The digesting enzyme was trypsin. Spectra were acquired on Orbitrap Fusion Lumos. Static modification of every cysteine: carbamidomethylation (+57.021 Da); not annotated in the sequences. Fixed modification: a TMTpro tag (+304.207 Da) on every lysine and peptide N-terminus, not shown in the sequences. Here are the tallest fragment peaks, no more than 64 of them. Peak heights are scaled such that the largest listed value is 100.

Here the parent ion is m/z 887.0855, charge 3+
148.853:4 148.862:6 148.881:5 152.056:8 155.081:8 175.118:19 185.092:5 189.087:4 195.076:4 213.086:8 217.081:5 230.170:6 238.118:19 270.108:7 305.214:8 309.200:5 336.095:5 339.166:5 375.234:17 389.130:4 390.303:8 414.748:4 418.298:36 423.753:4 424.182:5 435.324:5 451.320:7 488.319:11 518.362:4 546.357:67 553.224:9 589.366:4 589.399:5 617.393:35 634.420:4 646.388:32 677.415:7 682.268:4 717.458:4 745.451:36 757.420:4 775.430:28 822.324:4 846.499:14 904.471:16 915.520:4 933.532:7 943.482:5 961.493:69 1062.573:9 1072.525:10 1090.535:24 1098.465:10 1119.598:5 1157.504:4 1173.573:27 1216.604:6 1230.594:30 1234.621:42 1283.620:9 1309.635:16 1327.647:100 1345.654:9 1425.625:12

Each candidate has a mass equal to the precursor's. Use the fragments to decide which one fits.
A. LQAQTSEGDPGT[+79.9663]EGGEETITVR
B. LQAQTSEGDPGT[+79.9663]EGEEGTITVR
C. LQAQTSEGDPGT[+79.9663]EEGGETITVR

The answer is B. Number of matched b and y ions: 17 for A, 19 for B and 17 for C.

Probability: 99%
Assigned peaks: 175.12 y1, 375.23 y3, 488.32 y4, 589.37 y5, 646.39 y6, 775.43 y7, 904.47 y8, 961.49 y9, 1090.54 y10, 1425.63 y13, 418.30 b1, 546.36 b2, 617.39 b3, 745.45 b4, 846.50 b5, 933.53 b6, 1062.57 b7, 1119.60 b8, 1234.62 b9, 757.42 y7-H2O, 943.48 y9-H2O, 1072.53 y10-H2O, 1173.57 y11-H3PO4, 1230.59 y12-H3PO4, 1327.65 y13-H3PO4, 915.52 b6-H2O, 1216.60 b9-H2O, 390.30 a1, 518.36 a2, 589.40 a3, 717.46 a4, 155.08 int(PG), 185.09 int(DP-CO), 189.09 int(TS), 213.09 int(DP), 217.08 int(SE), 270.11 int(GDP), 336.10 int(PGT[+79.9663]), 389.13 int(SEGD), 305.21 intact tag